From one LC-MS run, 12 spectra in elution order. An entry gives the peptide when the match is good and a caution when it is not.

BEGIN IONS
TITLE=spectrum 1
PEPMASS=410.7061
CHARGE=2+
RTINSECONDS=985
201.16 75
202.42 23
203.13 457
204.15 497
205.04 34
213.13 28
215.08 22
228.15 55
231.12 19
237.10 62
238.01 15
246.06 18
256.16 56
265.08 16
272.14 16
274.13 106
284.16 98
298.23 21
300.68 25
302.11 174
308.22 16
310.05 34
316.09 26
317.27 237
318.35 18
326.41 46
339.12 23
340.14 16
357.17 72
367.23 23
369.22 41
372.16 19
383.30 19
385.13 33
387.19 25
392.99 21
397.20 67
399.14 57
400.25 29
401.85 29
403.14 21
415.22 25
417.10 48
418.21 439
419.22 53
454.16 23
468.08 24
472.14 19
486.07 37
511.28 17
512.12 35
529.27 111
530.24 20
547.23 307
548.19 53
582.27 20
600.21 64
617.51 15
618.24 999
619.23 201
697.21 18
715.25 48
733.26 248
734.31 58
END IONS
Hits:
* SDAETIGK - secure
Calculated mass: 819.3974 Da
Intensity explained: 71%
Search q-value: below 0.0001
From protein: Petrobactin-binding protein YclQ (yclQ, P94421)
Protein's organism: Bacillus subtilis
Measured neutral mass: 819.398 Da
Interpreted peaks:
203.13 → b2
204.15 → y2
256.16 → b3-H2O
274.13 → b3
317.27 → y3
385.13 → b4-H2O
403.14 → b4
418.21 → y4
419.22 → y4 iso1
486.07 → b5-H2O
529.27 → y5-H2O
547.23 → y5
548.19 → y5 iso1
618.24 → y6
619.23 → y6 iso1
715.25 → y7-H2O
733.26 → y7
734.31 → y7 iso1

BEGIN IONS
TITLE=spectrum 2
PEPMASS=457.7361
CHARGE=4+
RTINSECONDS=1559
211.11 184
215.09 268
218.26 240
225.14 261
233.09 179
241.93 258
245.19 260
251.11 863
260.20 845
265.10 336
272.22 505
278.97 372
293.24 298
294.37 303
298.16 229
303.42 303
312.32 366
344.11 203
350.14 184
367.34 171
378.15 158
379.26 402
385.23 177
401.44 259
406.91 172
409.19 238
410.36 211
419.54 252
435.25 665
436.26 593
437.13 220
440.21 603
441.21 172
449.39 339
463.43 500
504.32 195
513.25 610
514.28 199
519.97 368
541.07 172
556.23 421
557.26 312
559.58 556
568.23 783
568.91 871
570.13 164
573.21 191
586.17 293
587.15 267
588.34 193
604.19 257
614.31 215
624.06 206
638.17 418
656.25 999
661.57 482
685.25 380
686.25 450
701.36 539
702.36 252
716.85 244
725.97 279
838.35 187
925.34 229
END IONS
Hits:
* VDYEGEPLSHSTPIRK - secure
Calculated mass: 1826.9163 Da
Intensity explained: 24%
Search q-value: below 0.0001
From protein: Agmatinase (speB, P70999)
Protein's organism: Bacillus subtilis
Measured neutral mass: 1826.915 Da
Interpreted peaks:
215.09 → b2
350.14 → a3
378.15 → b3
463.43 → y8²⁺
513.25 → y4
514.28 → y4 iso1
519.97 → y9²⁺
568.23 → y10²⁺
614.31 → y5
661.57 → y12²⁺
701.36 → y6
702.36 → y6 iso1
725.97 → y13²⁺
838.35 → y7
925.34 → y8

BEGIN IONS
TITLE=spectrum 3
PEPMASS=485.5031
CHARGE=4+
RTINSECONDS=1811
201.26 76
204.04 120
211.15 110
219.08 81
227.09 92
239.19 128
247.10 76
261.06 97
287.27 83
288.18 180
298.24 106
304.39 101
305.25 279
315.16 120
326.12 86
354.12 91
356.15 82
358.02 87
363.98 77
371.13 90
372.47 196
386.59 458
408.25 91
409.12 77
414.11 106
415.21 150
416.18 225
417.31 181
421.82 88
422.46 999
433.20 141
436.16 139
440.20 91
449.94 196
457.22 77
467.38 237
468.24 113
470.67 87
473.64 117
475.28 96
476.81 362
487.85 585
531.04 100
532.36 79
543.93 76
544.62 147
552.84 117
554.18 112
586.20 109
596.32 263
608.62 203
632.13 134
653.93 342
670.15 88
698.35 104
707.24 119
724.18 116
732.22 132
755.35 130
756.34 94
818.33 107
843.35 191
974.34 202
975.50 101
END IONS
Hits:
* GVLHVHEAMIQQYQTGK - secure
Calculated mass: 1937.9782 Da
Intensity explained: 43%
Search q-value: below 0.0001
From protein: Acetyl-coenzyme A synthetase (acsA, P39062)
Protein's organism: Bacillus subtilis
Measured neutral mass: 1937.983 Da
Interpreted peaks:
204.04 → y2
305.25 → y3
386.59 → b7²⁺
415.21 → y4-H2O
416.18 → y4-NH3
422.46 → b8²⁺
433.20 → y4
487.85 → b9²⁺
544.62 → b10²⁺
596.32 → y5
608.62 → b11²⁺
707.24 → y6-NH3
724.18 → y6
843.35 → b8
974.34 → b9
975.50 → b9 iso1

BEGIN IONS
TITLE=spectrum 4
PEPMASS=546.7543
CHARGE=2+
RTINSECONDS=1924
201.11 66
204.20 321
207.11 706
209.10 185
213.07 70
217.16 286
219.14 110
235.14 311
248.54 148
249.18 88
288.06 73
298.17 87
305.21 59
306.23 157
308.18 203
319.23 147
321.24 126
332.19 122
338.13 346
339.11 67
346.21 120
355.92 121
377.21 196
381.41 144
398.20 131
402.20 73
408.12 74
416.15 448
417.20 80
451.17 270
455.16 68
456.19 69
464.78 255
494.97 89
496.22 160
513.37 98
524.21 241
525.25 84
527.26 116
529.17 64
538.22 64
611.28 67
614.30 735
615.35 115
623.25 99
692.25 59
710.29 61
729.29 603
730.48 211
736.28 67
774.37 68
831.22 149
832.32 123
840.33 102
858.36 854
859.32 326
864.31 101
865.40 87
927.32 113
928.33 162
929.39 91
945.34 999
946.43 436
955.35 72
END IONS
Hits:
* FSEDYIYR - secure
Calculated mass: 1091.4924 Da
Intensity explained: 51%
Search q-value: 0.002
From protein: Cyclo(L-leucyl-L-leucyl) synthase (yvmC, O34351)
Protein's organism: Bacillus subtilis
Measured neutral mass: 1091.494 Da
Interpreted peaks:
207.11 → a2
235.14 → b2
338.13 → y2
451.17 → y3
614.30 → y4
615.35 → y4 iso1
729.29 → y5
730.48 → y5 iso1
840.33 → y6-H2O
858.36 → y6
859.32 → y6 iso1
928.33 → y7-NH3
929.39 → y7-NH3 iso1
945.34 → y7
946.43 → y7 iso1

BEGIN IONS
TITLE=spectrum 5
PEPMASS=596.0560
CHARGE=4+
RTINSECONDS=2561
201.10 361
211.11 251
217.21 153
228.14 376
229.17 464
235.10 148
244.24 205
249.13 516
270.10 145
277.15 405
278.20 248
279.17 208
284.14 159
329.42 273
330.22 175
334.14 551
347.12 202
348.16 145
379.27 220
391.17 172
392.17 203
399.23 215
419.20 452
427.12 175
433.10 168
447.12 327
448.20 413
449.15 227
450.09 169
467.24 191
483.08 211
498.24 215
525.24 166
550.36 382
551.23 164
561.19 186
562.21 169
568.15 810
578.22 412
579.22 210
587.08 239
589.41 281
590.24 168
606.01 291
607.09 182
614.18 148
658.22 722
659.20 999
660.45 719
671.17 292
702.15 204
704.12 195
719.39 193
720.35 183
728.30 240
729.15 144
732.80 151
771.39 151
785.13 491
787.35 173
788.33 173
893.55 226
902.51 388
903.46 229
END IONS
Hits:
* VEVAVVTDLDIQGGIDKSDHDR - secure
Calculated mass: 2380.1870 Da
Intensity explained: 20%
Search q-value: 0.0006
From protein: Sporulation-control protein spo0M (spo0M, P71088)
Protein's organism: Bacillus subtilis
Measured neutral mass: 2380.195 Da
Interpreted peaks:
201.10 → a2
211.11 → b2-H2O
229.17 → b2
399.23 → b4
427.12 → y3
498.24 → b5
525.24 → y4-NH3
550.36 → y10²⁺
578.22 → b11²⁺
671.17 → y12²⁺
728.30 → y13²⁺
785.13 → y14²⁺

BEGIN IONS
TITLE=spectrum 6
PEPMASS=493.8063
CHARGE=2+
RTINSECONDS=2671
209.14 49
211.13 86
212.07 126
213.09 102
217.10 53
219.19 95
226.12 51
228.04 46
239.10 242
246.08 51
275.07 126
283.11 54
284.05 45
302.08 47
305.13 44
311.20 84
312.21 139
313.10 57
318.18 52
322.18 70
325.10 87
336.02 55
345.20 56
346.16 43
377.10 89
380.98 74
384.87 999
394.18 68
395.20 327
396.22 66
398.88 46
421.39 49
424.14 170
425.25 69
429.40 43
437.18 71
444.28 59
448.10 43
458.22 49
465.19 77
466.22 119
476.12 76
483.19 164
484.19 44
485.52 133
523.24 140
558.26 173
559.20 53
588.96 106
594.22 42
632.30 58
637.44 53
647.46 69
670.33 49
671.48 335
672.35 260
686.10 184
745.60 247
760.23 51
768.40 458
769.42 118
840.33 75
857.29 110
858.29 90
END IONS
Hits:
* AFPINVVVK - secure
Calculated mass: 985.5961 Da
Intensity explained: 34%
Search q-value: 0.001
From protein: Putative membrane protein YdgH (ydgH, P96706)
Protein's organism: Bacillus subtilis
Measured neutral mass: 985.598 Da
Interpreted peaks:
219.19 → b2
246.08 → y2
345.20 → y3
384.87 → y7²⁺
429.40 → b4
444.28 → y4
558.26 → y5
559.20 → y5 iso1
671.48 → y6
768.40 → y7
769.42 → y7 iso1
840.33 → b8

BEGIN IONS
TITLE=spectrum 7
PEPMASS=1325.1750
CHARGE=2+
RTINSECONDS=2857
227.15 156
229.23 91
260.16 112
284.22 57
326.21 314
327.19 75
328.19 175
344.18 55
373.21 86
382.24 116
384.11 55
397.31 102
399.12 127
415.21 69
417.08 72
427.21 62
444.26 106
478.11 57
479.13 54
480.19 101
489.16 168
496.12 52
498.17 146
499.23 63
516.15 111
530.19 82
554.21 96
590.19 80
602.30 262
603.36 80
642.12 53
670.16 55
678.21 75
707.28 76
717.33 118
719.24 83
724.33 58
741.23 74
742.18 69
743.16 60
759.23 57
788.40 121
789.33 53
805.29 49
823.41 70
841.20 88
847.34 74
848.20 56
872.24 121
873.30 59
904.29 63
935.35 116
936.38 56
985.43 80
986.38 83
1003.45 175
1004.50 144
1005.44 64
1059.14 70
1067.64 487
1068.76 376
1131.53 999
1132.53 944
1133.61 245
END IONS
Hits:
* LDVSTPEVYTEQGVPVM[Oxidation]ADGTAIIK - secure
Calculated mass: 2648.3255 Da
Intensity explained: 40%
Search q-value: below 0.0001
From protein: Flotillin-like protein FloT (floT, O32076)
Protein's organism: Bacillus subtilis
Measured neutral mass: 2648.335 Da
Interpreted peaks:
229.23 → b2
260.16 → y2
328.19 → b3
373.21 → y3
415.21 → b4
427.21 → y4-NH3
444.26 → y4
498.17 → b5-H2O
516.15 → b5
602.30 → y6
603.36 → y6 iso1
717.33 → y7
724.33 → b7-H2O
788.40 → y8
789.33 → y8 iso1
935.35 → y9
936.38 → y9 iso1
986.38 → b9-H2O
1067.64 → y20²⁺
1131.53 → y11

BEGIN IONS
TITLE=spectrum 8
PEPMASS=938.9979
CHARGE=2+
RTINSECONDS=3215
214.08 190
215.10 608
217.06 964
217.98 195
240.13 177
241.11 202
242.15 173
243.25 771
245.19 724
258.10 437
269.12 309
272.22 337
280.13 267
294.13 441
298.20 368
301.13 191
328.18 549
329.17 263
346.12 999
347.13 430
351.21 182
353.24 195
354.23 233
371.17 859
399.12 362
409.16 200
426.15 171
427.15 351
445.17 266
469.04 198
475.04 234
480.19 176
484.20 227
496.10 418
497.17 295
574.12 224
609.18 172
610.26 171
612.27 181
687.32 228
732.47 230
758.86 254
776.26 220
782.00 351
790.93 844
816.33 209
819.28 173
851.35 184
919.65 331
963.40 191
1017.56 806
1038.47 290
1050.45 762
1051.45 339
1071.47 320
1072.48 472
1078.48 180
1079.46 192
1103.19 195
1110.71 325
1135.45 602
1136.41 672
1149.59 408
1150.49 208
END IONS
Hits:
* LAIPFTVGGGINQLSDM[Oxidation]K - probable
Calculated mass: 1875.9764 Da
Intensity explained: 12%
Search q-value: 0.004
From protein: Imidazole glycerol phosphate synthase subunit HisF (hisF, O34727)
Protein's organism: Bacillus subtilis
Measured neutral mass: 1875.981 Da
Interpreted peaks:
280.13 → b3-H2O
294.13 → y2
298.20 → b3
409.16 → y3
496.10 → y4
609.18 → y5
851.35 → y7
1078.48 → y10
1135.45 → y11

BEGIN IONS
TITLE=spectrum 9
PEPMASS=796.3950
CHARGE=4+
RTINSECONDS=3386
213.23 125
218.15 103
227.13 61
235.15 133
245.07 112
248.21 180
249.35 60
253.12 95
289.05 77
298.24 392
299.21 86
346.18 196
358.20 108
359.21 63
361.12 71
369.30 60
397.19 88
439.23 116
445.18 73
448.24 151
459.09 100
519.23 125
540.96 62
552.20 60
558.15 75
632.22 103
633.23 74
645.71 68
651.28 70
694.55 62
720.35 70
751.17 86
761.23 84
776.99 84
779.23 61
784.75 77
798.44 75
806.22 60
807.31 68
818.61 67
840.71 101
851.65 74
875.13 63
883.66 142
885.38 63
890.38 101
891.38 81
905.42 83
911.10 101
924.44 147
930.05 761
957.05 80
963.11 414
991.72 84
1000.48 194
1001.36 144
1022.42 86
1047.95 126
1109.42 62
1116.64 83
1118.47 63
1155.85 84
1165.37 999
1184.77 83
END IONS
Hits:
* AILVGC[Carbamidomethyl]QLPHITDEHFENSMEELASLTK - probable
Calculated mass: 3181.5424 Da
Intensity explained: 24%
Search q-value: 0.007
From protein: GTPase HflX (hflX, P94478)
Protein's organism: Bacillus subtilis
Measured neutral mass: 3181.551 Da
Interpreted peaks:
248.21 → y2
298.24 → b3
361.12 → y3
369.30 → a4
397.19 → b4
448.24 → y4
519.23 → y5
632.22 → y6
761.23 → y7
776.99 → y20³⁺
818.61 → y14²⁺
890.38 → y8
924.44 → a9
1000.48 → y26³⁺
1047.95 → y18²⁺

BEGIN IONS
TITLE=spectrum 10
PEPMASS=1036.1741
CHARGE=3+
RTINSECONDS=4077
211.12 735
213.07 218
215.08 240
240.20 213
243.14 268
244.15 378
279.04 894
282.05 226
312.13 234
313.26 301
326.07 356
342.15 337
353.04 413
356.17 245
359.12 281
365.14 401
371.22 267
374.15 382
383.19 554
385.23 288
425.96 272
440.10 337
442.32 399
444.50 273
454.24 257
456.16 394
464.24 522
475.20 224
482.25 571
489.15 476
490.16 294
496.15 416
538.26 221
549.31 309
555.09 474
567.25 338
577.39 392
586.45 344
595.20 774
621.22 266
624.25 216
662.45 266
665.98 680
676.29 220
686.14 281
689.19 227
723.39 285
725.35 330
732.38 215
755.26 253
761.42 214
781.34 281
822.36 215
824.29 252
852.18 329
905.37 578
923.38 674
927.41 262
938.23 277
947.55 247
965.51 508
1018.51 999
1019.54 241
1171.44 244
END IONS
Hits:
* GAAGQAVQNFNLMNGWNEETGLTITPIYP - uncertain
Measured neutral mass: 3105.500 Da
Interpreted peaks:
279.04 → y2
374.15 → y3-H2O
385.23 → b5
456.16 → b6
489.15 → y4
538.26 → b7-NH3
555.09 → b7
927.41 → b10-NH3
1171.44 → b12

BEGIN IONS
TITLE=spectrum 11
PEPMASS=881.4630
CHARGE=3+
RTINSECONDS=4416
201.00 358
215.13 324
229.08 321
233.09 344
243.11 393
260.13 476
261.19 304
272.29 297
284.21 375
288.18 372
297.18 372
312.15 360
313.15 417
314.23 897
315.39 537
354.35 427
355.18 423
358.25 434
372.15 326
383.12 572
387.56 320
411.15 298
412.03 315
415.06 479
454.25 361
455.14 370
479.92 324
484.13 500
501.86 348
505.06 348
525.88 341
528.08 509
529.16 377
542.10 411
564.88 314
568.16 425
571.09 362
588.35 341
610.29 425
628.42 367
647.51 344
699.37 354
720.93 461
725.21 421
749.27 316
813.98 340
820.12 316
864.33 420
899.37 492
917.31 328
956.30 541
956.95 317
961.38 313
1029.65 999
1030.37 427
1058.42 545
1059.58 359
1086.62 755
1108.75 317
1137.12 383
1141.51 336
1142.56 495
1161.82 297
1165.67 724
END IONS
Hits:
* ANQGTLFLDEIGEISHSMQVALLR - secure
Calculated mass: 2641.3534 Da
Intensity explained: 18%
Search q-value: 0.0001
From protein: Acetoin dehydrogenase operon transcriptional activator AcoR (acoR, O31551)
Protein's organism: Bacillus subtilis
Measured neutral mass: 2641.367 Da
Interpreted peaks:
288.18 → y2
314.23 → b3
699.37 → y6
720.93 → y13²⁺
899.37 → y16²⁺
917.31 → y8
956.30 → y17²⁺
1029.65 → y18²⁺
1141.51 → y10

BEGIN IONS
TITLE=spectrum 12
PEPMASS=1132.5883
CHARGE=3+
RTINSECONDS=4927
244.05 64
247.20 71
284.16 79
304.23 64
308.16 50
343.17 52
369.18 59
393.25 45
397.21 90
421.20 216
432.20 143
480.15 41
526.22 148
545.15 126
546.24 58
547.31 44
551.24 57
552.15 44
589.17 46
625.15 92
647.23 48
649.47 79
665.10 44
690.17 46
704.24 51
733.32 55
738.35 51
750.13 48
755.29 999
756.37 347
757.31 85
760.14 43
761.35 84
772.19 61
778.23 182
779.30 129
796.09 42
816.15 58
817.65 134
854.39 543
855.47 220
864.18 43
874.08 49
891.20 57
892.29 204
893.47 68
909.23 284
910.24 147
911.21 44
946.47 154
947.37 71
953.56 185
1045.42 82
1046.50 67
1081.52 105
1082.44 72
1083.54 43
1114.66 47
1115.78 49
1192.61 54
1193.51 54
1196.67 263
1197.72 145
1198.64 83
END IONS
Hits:
* AC[Carbamidomethyl]DGFNIMPPLLPEGIEVFVDQVVPILQER - probable
Calculated mass: 3394.7305 Da
Intensity explained: 58%
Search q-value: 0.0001
From protein: N-acetyl-S-(2-succino)cysteine monooxygenase (scmK, P54950)
Protein's organism: Bacillus subtilis
Measured neutral mass: 3394.743 Da
Interpreted peaks:
432.20 → y3
545.15 → y4
546.24 → y4 iso1
665.10 → b6
738.35 → y6-NH3
755.29 → y6
756.37 → y6 iso1
760.14 → b7-H2O
778.23 → b7
854.39 → y7
855.47 → y7 iso1
891.20 → b8-H2O
892.29 → y15²⁺ or b8-NH3
909.23 → b8
910.24 → b8 iso1
953.56 → y8
1081.52 → y9
1082.44 → y9 iso1
1196.67 → y10
1197.72 → y10 iso1

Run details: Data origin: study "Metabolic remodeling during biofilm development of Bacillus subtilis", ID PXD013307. Species sampled: Bacillus subtilis subsp. subtilis NCIB 3610 = ATCC 6051 = DSM 10. Recorded for this sample: strain: NCIB 3610; material: pellicle biofilm cells; time: 32 h. Enzymatic digestion was performed using trypsin. The technique used to fragment the peptides was HCD. Fragments were measured at unit resolution, so match them within 0.5 m/z.